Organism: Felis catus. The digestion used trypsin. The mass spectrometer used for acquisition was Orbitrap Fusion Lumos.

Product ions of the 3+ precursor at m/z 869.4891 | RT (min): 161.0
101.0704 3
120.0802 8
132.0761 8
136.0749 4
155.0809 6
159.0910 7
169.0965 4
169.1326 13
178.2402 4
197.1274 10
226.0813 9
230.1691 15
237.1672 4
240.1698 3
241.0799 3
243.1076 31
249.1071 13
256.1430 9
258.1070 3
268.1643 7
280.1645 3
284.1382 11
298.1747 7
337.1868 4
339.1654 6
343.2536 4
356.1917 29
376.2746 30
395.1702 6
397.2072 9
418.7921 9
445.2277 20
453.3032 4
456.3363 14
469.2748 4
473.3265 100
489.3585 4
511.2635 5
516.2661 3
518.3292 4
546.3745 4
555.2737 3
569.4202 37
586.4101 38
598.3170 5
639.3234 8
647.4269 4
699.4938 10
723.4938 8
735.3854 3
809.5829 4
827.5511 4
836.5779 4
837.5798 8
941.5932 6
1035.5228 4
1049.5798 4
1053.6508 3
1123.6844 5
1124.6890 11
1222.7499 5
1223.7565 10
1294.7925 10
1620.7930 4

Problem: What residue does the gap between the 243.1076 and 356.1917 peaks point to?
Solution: Peak-to-peak difference 113.0841; matches leucine or isoleucine (L/I), residue mass 113.0841.

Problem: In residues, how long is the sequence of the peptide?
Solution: Residues: 20.

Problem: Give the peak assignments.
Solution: 376.27 = y1 +K(+229.16); 473.33 = y2 +P; 237.17 = y2^2+; 586.41 = y3 +L; 699.49 = y4 +I; 827.55 = y5 +Q; 941.59 = y6 +N; 243.11 = b2 +NQ; 356.19 = b3 +L; 469.27 = b4 +I; 598.32 = b5 +E; 226.08 = b2-NH3; 339.17 = b3-NH3; 155.08 = PG internal; 256.14 = PW-CO internal; 258.11 = EQ internal; 268.16 = PGI internal; 284.14 = PW internal; 397.21 = PGIE internal; 511.26 = PWLN internal; 639.32 = PWLNQ internal; 101.07 = imm(Q); 120.08 = imm(F); 159.09 = imm(W); 230.17 = whole tag

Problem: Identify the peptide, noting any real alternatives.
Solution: NQLIEQFPGIEPWLNQILPK(+229.16) (confidence 0.99)

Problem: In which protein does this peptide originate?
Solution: Malignant T-cell-amplified sequence (MCTS1, A0ABI7XMZ8), residues 27 to 46.

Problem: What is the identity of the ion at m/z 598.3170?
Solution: m/z 598.3170 represents b5, namely the first 5 residues (NQLIE), charge 1+.